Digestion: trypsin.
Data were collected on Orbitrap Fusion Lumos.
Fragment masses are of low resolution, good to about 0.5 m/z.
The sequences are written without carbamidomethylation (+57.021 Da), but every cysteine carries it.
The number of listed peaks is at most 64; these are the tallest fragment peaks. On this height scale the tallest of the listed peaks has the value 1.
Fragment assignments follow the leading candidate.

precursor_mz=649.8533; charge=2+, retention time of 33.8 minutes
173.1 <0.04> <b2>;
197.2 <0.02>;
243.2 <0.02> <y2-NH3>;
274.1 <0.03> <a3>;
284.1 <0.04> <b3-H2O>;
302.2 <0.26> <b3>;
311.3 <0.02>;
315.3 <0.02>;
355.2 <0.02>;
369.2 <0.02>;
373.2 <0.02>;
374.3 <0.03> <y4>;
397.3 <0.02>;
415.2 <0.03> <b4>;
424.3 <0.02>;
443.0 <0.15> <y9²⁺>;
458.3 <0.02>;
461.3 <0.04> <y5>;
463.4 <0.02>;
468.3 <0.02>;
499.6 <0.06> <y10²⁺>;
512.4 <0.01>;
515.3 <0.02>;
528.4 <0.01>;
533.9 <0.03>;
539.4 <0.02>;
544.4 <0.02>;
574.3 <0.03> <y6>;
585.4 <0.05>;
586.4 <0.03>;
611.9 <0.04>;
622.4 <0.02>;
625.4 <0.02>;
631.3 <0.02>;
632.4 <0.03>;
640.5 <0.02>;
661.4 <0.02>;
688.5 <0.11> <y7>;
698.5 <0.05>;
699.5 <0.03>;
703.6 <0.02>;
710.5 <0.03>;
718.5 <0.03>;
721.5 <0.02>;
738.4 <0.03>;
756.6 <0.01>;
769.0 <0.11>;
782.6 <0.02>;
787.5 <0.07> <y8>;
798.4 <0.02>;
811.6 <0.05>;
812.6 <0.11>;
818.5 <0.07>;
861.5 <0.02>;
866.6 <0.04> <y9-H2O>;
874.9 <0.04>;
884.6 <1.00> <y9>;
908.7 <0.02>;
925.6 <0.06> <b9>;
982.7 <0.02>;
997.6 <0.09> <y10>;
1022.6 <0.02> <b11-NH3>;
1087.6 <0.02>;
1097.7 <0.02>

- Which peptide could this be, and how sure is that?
  DGELPVNLSGGLK (prob. 0.99)

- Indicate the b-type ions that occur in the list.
  b2, b3, b4 and b9.

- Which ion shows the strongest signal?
  Ion: y9. m/z: 884.6. Corresponds to the last 9 residues (PVNLSGGLK), charge 1+.

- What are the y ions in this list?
  y4, y5, y6, y7, y8, y9 and y10.